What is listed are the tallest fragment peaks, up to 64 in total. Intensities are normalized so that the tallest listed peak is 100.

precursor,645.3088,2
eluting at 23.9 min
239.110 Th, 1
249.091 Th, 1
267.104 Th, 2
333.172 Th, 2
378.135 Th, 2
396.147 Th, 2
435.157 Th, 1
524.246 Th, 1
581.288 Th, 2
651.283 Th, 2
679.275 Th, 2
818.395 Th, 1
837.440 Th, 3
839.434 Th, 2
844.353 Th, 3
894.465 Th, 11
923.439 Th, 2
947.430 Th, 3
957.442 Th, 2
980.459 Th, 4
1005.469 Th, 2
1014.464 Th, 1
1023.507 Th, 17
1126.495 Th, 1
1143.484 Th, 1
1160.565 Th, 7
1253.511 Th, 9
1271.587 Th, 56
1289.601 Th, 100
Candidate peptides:
1. EHEGPFFLGEK 0.99
Chemical formula: C60H84N14O18
Calculated mass: 1288.6088 Da
Mass error: -4.5 ppm
Share of listed intensity explained: 65%
Bonds covered: 8 of 10
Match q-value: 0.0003
Labelled peaks:
239.110 Th, 1 = a2
249.091 Th, 1 = b2-H2O
267.104 Th, 2 = b2
333.172 Th, 2 = y3
378.135 Th, 2 = b3-H2O
396.147 Th, 2 = b3
435.157 Th, 1 = b4-H2O
524.246 Th, 1 = none
581.288 Th, 2 = none
651.283 Th, 2 = none
679.275 Th, 2 = b6-H2O
818.395 Th, 1 = none
837.440 Th, 3 = y7
839.434 Th, 2 = none
844.353 Th, 3 = b7
894.465 Th, 11 = y8
923.439 Th, 2 = none
947.430 Th, 3 = none
957.442 Th, 2 = b8
980.459 Th, 4 = none
1005.469 Th, 2 = none
1014.464 Th, 1 = b9
1023.507 Th, 17 = y9
1126.495 Th, 1 = none
1143.484 Th, 1 = b10
1160.565 Th, 7 = y10
1253.511 Th, 9 = none
1271.587 Th, 56 = none
1289.601 Th, 100 = precursor

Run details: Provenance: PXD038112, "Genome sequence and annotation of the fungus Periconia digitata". Taxon: Periconia digitata. Recorded for this sample: strain: Y3 (CNCM I-4278); material: mycelium. Protein digestion was performed with trypsin. Spectra from timsTOF Pro.